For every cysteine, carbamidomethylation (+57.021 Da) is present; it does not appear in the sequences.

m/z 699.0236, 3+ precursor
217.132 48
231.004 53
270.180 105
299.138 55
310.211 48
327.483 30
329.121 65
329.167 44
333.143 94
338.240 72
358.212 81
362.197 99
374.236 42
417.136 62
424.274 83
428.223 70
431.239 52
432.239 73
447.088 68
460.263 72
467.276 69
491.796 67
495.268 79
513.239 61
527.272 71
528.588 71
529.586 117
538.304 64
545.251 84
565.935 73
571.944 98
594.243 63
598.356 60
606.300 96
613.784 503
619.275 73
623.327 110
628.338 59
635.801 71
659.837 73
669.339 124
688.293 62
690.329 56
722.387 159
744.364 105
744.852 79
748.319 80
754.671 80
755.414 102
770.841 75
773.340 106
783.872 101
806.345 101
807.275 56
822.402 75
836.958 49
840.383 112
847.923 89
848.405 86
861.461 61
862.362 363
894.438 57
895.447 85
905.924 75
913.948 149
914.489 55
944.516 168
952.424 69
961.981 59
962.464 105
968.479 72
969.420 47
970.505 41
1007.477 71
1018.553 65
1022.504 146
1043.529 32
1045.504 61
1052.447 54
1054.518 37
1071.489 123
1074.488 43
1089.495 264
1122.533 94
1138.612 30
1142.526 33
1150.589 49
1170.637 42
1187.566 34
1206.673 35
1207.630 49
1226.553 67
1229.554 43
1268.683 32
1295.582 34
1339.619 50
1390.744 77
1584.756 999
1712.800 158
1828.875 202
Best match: GVLLEPFIHQVGGHSSMMR - 90%
Formula: C92H147N27O25S2; Error: -0.6 ppm; Intensity explained: 26%; Bonds covered: 8 of 18; Protein match: Inositol hexakisphosphate kinase 1 (Ip6k1, Q6PD10); Protein positions: 23-41; Taxon: Mus musculus; Stretches of unproven order: G1-L3, E5-F7, Q10-V11, H14-M17, M18-R19
Labelled peaks:
270.18 → b3
358.21 → internal PFI
495.27 → internal PFIH
545.25 → y10(2+)
594.24 → y5-NH3
613.78 → y11(2+)
623.33 → internal PFIHQ
748.32 → y6
783.87 → y14-NH3(2+)
848.41 → y15-NH3(2+)
862.36 → y8
895.45 → b17(2+)
1071.49 → y10-H2O
1089.50 → y10
1226.55 → y11
1339.62 → y12
1712.80 → y15

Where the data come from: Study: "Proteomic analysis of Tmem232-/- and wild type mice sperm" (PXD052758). The analysed material came from Mus musculus. Conditions of this sample: material: sperm from caudal epididymis; time: 8 weeks old; multiplexed genotypes: Tmem232 knockout and wild type. Proteolysis was carried out with trypsin. Mass spectrometer used: timsTOF Pro. These are deconvoluted peaks, so an ion of higher charge, the precursor included, can appear at its 1+ m/z.